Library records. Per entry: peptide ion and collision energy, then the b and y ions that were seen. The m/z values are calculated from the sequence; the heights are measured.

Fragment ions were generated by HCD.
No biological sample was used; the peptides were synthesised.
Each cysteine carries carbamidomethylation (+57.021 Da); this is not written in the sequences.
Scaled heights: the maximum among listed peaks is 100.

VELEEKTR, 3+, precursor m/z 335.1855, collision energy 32
775.431,7 = y6
662.347,100 = y5
533.304,73 = y4
452.740,2 = y7²⁺
404.262,43 = y3
388.219,12 = y6²⁺
331.677,4 = y5²⁺
276.167,38 = y2
267.156,2 = y4²⁺
229.118,8 = b2
202.634,2 = y3²⁺
175.119,26 = y1

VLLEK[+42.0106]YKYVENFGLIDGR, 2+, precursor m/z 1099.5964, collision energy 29
1872.949,5 = y15
1743.906,15 = y14
1573.801,51 = y13
1410.738,68 = y12
1307.725,14 = b10
1282.643,100 = y11
1178.682,17 = b9
1119.579,55 = y10
1079.614,24 = b8
1050.062,15 = y17²⁺
1020.511,50 = y9
993.520,57 = y16²⁺
936.978,37 = y15²⁺
916.550,6 = b7
891.468,34 = y8
872.457,39 = y14²⁺
788.455,22 = b6
787.404,7 = y13²⁺
777.425,19 = y7
705.872,4 = y12²⁺
630.357,26 = y6
625.392,25 = b5
460.251,13 = y4
455.286,13 = b4
347.167,27 = y3
326.244,11 = b3
232.140,98 = y2
213.160,25 = b2
175.119,7 = y1

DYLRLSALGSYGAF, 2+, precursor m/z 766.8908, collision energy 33
1367.695,15 = b13
1296.658,40 = b12
1239.637,22 = b11
1141.600,6 = y11
1076.573,88 = b10
989.541,42 = b9
932.520,63 = b8
819.436,49 = b7
785.383,2 = y8
748.399,21 = b6
714.346,3 = y7
661.367,9 = b5
648.833,8 = b12²⁺
620.322,2 = b11²⁺
601.262,2 = y6
548.283,17 = b4
544.240,2 = y5
538.790,10 = b10²⁺
495.274,9 = b9²⁺
466.764,9 = b8²⁺
457.208,10 = y4
410.222,3 = b7²⁺
392.182,2 = b3
294.145,12 = y3
279.098,10 = b2
237.123,36 = y2
166.086,100 = y1

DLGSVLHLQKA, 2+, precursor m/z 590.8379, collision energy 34
963.526,18 = b9
952.557,100 = y9
895.536,17 = y8
835.467,14 = b8
808.504,20 = y7
722.383,16 = b7
709.436,36 = y6
596.352,53 = y5
585.324,5 = b6
533.324,13 = y10²⁺
476.782,35 = y9²⁺
472.240,5 = b5
459.293,24 = y4
448.272,9 = y8²⁺
418.237,2 = b8²⁺
404.756,3 = y7²⁺
373.172,19 = b4
346.208,16 = y3
298.679,3 = y5²⁺
286.140,30 = b3
229.118,83 = b2
218.150,53 = y2

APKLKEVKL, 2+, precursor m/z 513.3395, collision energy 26
857.582,21 = y7
766.482,29 = b7
729.487,21 = y6
667.414,21 = b6
616.403,14 = y5
477.821,57 = y8²⁺
447.792,100 = b8²⁺
429.295,36 = y7²⁺
410.276,7 = b4
359.265,14 = y3
260.197,14 = y2
169.097,14 = b2

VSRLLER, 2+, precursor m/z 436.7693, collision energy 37
698.420,29 = b6
569.377,18 = b5
530.330,44 = y4
456.293,14 = b4
417.246,21 = y3
387.235,11 = y6²⁺
343.719,7 = y5²⁺
343.209,21 = b3
304.162,8 = y2
187.108,8 = b2
175.119,100 = y1

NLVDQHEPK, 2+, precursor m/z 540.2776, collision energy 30
965.505,4 = y8
852.421,100 = y7
836.390,15 = b7
753.353,68 = y6
707.347,5 = b6
638.326,13 = y5
510.267,9 = y4
483.256,19 = y8²⁺
426.714,23 = y7²⁺
377.180,3 = y6²⁺
373.208,6 = y3
327.203,17 = b3
319.666,2 = y5²⁺
244.166,36 = y2
228.134,49 = b2
147.113,5 = y1